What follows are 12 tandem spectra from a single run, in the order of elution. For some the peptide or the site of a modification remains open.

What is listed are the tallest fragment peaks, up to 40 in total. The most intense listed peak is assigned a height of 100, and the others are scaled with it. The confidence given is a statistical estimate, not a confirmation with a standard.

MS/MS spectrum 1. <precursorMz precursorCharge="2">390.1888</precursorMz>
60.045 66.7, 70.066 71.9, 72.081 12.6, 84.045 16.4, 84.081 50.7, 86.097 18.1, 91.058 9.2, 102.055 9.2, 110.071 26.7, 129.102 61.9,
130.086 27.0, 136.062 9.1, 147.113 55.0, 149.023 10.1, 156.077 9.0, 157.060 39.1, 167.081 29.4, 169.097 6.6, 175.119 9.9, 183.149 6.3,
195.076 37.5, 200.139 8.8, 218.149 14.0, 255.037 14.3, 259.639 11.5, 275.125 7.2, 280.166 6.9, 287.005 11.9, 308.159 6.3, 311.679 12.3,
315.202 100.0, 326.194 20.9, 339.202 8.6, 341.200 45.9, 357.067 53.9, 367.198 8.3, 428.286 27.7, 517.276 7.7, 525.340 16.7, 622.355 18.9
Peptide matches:
1) SS[+79.9663]PLPAK [75%]
2) S[+79.9663]SPLPAK [25%]
Precursor neutral mass: 778.363 Da
Peak annotations under the best match:
60.045  a1
70.066  imm(P)
84.081  imm(K-NH3)
86.097  imm(L/I)
129.102  y1-H2O
130.086  y1-NH3
147.113  y1
157.060  b2-H3PO4
169.097  internal PA
200.139  y2-H2O
218.149  y2
255.037  b2
315.202  y3
341.200  prec-H3PO4 2+
367.198  b4-H3PO4
428.286  y4
525.340  y5

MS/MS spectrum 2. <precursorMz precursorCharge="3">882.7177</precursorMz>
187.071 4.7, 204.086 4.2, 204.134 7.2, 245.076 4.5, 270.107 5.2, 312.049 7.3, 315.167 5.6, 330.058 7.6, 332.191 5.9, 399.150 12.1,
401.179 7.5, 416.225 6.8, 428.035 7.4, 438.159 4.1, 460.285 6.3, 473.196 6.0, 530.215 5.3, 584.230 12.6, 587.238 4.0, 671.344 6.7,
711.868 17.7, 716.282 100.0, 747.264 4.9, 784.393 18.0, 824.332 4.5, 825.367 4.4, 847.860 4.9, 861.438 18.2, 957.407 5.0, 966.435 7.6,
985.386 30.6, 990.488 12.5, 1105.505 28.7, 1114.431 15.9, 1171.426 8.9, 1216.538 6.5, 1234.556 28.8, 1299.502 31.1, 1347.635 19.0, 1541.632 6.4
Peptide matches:
1) REDEGEPGDEGQLEDEGSQEKQGK [99%]
Precursor neutral mass: 2645.131 Da
Peak annotations:
187.071  internal EG
204.134  y2
245.076  internal ED
270.107  internal PGD
315.167  y3-NH3
332.191  y3
399.150  internal EPGD
401.179  b3
460.285  y4
530.215  b4
584.230  internal PGDEGQ
587.238  b5
716.282  b6
861.438  y8
957.407  y18-NH3 2+
985.386  b9
990.488  y9
1105.505  y10
1114.431  b10
1216.538  y11-H2O
1234.556  y11
1299.502  b12
1347.635  y12
1541.632  b14

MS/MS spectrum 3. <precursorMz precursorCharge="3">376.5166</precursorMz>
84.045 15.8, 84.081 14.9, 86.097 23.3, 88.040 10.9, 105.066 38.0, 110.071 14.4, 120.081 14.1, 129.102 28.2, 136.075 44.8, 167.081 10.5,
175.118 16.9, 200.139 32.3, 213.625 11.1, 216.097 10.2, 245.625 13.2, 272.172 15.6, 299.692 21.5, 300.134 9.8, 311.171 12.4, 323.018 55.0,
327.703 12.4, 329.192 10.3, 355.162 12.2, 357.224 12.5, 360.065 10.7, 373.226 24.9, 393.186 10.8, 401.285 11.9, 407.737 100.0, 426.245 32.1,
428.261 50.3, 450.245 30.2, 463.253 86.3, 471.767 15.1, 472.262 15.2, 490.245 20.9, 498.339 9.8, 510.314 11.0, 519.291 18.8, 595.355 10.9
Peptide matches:
1) SQS[+79.9663]FAVRPR [99%]
Precursor neutral mass: 1126.528 Da
Peak annotations:
84.045  imm(Q-NH3)
120.081  imm(F)
175.118  y1
216.097  b2
272.172  y2
299.692  y5 2+
373.226  y6 2+
407.737  y7-H3PO4 2+
471.767  y8-H3PO4 2+
510.314  y4-NH3

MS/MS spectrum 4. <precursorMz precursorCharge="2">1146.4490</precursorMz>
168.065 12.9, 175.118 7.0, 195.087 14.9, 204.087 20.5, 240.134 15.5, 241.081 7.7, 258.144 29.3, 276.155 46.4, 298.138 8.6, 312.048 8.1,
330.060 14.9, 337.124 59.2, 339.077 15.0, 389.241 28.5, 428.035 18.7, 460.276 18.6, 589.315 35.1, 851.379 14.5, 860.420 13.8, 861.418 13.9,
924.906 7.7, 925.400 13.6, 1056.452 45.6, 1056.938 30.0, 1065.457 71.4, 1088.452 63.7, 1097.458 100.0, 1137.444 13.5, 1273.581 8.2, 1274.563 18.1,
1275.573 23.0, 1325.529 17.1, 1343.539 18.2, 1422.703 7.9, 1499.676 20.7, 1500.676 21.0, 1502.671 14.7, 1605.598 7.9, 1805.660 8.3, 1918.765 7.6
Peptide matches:
1) ESVAS[+79.9663]GDDRAEEDM[+15.9949]DEALEK [35%]
2) ES[+79.9663]VASGDDRAEEDM[+15.9949]DEALEK [25%]
3) ES[+79.9663]VASGDDRAEEDM[+15.9949]DEAIEK [25%]
Precursor neutral mass: 2290.883 Da
Peak annotations under the best match:
258.144  y2-H2O
276.155  y2
298.138  b3-H2O
389.241  y3
460.276  y4
589.315  y5
851.379  y7
1097.458  prec-H3PO4 2+
1137.444  prec-H2O 2+
1343.539  b13-H3PO4
1605.598  b15-H3PO4
1805.660  b17-H3PO4
1918.765  b18-H3PO4

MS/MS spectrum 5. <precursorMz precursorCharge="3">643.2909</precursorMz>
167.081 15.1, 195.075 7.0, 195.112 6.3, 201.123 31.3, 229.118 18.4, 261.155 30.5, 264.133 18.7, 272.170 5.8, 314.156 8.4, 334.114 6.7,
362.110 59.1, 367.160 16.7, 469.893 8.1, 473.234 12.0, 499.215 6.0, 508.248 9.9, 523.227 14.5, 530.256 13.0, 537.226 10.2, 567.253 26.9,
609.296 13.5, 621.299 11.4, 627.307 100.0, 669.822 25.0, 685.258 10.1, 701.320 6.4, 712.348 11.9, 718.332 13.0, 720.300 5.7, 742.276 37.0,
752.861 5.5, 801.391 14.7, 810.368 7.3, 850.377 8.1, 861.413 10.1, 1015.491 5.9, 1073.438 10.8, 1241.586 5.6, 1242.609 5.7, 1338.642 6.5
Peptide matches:
1) VEPPS[+79.9663]PPEGPPHPGPDGGK [99%]
Precursor neutral mass: 1926.851 Da
Peak annotations:
195.112  internal PP
201.123  a2
229.118  b2
261.155  y3
314.156  y7 2+
362.110  internal PPS[+79.9663]
367.160  internal PGPD
473.234  y5
508.248  y11 2+
530.256  y6
567.253  y17 3+
609.296  y7-H2O
621.299  y13 2+
627.307  y7
669.822  y14 2+
685.258  internal PPS[+79.9663]PPE
752.861  y16-H3PO4 2+
801.391  y17-H3PO4 2+
850.377  y17 2+
861.413  y9
1015.491  y11
1241.586  y13
1338.642  y14

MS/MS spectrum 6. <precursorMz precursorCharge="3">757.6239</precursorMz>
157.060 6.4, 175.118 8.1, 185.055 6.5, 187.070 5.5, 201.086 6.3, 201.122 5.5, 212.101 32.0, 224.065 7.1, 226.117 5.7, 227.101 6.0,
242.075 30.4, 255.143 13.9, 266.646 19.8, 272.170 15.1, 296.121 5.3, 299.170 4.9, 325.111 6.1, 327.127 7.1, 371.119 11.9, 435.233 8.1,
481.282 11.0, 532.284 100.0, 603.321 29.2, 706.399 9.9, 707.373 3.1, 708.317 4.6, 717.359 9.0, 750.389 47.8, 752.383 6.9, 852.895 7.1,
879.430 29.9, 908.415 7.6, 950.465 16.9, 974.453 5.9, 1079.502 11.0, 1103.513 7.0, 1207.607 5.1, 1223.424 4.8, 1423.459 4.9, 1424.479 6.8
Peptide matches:
1) S[+79.9663]DGESDS[+79.9663]PEKEAEFAPYPR [80%]
2) S[+79.9663]DGES[+79.9663]DSPEKEAEFAPYPR [15%]
Precursor neutral mass: 2269.850 Da
Peak annotations under the best match:
175.118  y1
185.055  b2-H3PO4
187.070  internal GE
201.086  internal EA
227.101  internal PE
242.075  b3-H3PO4
255.143  y2-NH3
266.646  y4 2+
272.170  y2
371.119  b4-H3PO4
435.233  y3
532.284  y4
603.321  y5
717.359  y12 2+
750.389  y6
852.895  y15-H3PO4 2+
879.430  y7
950.465  y8
1079.502  y9
1207.607  y10

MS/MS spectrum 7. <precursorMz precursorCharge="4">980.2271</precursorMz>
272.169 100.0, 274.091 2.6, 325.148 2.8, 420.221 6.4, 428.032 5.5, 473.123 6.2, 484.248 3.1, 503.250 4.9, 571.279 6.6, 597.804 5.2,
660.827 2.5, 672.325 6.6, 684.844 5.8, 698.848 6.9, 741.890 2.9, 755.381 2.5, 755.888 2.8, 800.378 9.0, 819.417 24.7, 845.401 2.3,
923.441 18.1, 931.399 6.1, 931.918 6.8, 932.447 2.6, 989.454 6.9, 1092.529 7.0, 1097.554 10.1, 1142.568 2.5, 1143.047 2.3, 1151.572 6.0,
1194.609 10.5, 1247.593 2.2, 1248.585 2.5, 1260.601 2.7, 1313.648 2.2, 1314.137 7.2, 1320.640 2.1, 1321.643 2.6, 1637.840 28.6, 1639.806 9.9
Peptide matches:
1) DAPAPRPLPASEGHLQPPPQTSGPTGS[+79.9663]PPSIQTSPDPR [80%]
Precursor neutral mass: 3916.879 Da
Peak annotations:
272.169  y2
420.221  internal QPPP
484.248  y4
571.279  y5
597.804  y11 2+
660.827  y13-H3PO4 2+
672.325  y6
698.848  b14 2+
755.381  b15 2+
755.888  b15 2+ 13C
800.378  y7
819.417  b16 2+
1097.554  y10
1142.568  b23-H2O 2+
1151.572  b23 2+
1194.609  y11
1248.585  b37 3+
1313.648  b27-H3PO4 2+
1320.640  y13-H3PO4
1321.643  y13-H3PO4 13C
1637.840  b16

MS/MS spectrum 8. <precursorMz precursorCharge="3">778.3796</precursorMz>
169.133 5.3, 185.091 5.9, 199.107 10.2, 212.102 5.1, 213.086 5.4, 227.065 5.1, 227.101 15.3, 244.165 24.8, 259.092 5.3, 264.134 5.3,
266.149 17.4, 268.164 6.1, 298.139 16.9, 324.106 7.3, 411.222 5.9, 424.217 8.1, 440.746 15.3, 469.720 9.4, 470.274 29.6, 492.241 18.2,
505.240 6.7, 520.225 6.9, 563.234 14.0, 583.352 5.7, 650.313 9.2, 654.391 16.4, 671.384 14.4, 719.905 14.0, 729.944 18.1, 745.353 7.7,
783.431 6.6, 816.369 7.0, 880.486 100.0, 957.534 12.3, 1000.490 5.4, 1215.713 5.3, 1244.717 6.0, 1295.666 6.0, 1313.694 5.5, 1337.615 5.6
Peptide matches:
1) ASPPAPEPSS[+79.9663]PNAAVPEAIPTPR [70%]
2) ASPPAPEPS[+79.9663]SPNAAVPEAIPTPR [20%]
Precursor neutral mass: 2332.117 Da
Peak annotations under the best match:
266.149  internal PPA
268.164  internal AVP
298.139  internal APE
411.222  internal PEAI
424.217  b5
440.746  y8 2+
470.274  y4
492.241  internal PPAPE
583.352  y5
650.313  b7
654.391  y6
783.431  y7
880.486  y8

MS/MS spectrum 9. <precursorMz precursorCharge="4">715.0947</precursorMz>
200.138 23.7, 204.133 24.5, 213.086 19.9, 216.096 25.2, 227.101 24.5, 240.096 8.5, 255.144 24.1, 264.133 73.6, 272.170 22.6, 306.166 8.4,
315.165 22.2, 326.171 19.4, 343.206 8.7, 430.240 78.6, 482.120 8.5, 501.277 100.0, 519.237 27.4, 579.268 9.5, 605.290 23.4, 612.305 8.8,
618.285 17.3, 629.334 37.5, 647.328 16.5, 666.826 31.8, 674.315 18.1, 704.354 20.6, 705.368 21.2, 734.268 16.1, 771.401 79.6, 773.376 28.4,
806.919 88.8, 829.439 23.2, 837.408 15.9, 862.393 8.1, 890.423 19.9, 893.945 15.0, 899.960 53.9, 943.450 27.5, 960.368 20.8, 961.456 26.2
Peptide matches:
1) STSPPPS[+79.9663]PEVWADSRSPGIISQASAPR [35%]
2) STS[+79.9663]PPPSPEVWADSRSPGIISQASAPR [35%]
3) S[+79.9663]TSPPPSPEVWADSRSPGIISQASAPR [15%]
4) ST[+79.9663]SPPPSPEVWADSRSPGIISQASAPR [5%]
Precursor neutral mass: 2856.350 Da
Peak annotations under the best match:
216.096  internal SQ
227.101  internal PE
255.144  y2-NH3
272.170  y2
306.166  y6-H2O 2+
326.171  internal PEV
343.206  y3
430.240  y4
501.277  y5
612.305  y6-NH3
629.334  y6
705.368  y14-NH3 2+
734.268  b7
771.401  y15 2+
806.919  y16 2+
829.439  y8
862.393  b9-H3PO4
890.423  y25 3+
899.960  y17 2+
960.368  b9
961.456  b10-H3PO4

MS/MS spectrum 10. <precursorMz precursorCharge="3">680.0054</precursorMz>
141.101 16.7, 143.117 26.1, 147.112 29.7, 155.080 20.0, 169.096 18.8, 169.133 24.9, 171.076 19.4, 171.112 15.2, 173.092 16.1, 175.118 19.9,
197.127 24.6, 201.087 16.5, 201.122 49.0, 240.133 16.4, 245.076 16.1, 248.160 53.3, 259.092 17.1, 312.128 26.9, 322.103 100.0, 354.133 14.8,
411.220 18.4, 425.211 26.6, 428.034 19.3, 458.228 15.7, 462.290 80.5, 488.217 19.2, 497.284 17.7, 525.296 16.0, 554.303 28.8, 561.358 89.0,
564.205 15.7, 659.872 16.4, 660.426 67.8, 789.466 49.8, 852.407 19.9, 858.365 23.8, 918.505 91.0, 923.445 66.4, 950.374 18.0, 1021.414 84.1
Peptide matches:
1) AES[+79.9663]PVKEEAVEEVVTITK [99%]
Precursor neutral mass: 2036.994 Da
Peak annotations:
143.117  internal AV-CO
147.112  y1
169.133  internal PV-CO
171.112  internal AV
173.092  a2
197.127  internal PV
201.087  b2
201.122  internal VT
248.160  y2
259.092  internal EE
462.290  y4
561.358  y5
564.205  b5
660.426  y6
789.466  y7
852.407  b8-H3PO4
918.505  y8
923.445  b9-H3PO4
950.374  b8
1021.414  b9

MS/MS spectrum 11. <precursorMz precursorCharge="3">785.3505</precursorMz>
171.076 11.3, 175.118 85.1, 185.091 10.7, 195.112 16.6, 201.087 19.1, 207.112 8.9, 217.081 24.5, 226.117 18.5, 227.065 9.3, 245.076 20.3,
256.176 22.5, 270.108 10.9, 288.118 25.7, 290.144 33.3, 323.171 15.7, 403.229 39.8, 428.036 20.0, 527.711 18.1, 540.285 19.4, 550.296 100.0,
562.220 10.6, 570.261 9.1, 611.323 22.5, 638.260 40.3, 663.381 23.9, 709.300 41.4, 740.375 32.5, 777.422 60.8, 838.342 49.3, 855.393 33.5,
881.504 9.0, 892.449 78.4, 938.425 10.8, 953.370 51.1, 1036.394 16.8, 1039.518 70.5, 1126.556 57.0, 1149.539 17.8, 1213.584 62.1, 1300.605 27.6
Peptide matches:
1) RVS[+79.9663]SQAEDTSSSFDNLFIDR [65%]
2) RVSS[+79.9663]QAEDTSSSFDNLFIDR [35%]
Precursor neutral mass: 2353.030 Da
Peak annotations under the best match:
175.118  y1
201.087  internal AE
217.081  internal DT
227.065  internal ED-H2O
245.076  internal ED
256.176  b2
290.144  y2
403.229  y3
527.711  b9 2+
540.285  b5-H3PO4
550.296  y4
562.220  b10-H2O 2+
611.323  b6-H3PO4
638.260  b5
663.381  y5
709.300  b6
777.422  y6
838.342  b7
855.393  b8-H3PO4
892.449  y7
953.370  b8
1039.518  y8
1126.556  y9
1213.584  y10
1300.605  y11

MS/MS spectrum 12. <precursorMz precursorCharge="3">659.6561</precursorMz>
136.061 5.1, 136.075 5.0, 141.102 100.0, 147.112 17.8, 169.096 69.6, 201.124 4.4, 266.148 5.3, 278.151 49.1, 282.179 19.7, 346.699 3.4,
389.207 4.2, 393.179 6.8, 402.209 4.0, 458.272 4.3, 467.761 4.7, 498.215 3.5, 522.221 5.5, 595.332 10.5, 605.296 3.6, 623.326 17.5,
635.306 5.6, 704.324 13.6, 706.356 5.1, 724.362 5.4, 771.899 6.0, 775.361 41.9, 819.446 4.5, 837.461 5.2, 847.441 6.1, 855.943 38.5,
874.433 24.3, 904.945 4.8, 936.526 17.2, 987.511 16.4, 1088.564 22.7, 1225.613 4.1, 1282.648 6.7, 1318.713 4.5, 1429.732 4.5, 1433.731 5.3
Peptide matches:
1) APPALFGHTLVAS[+79.9663]LEDMK [99%]
Precursor neutral mass: 1975.946 Da
Peak annotations:
141.102  a2
147.112  y1
169.096  b2
266.148  b3
278.151  y2
282.179  internal PAL
393.179  y3
522.221  y4
623.326  internal PALFGH
635.306  y5
704.324  y6-H3PO4
771.899  y14-H3PO4 2+
775.361  y7-H3PO4
855.943  y16-H3PO4 2+
874.433  y8-H3PO4
987.511  y9-H3PO4
1088.564  y10-H3PO4
1225.613  y11-H3PO4
1282.648  y12-H3PO4

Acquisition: Species in the dataset: Macaca mulatta and Rattus norvegicus. Conditions of this sample: material: dorsolateral prefrontal cortex; time: 7 years of age; age group: young; extract: heat-stable fraction, TiO2 phosphopeptide enrichment. The proteins were cleaved with trypsin. For these measurements the instrument was Q Exactive.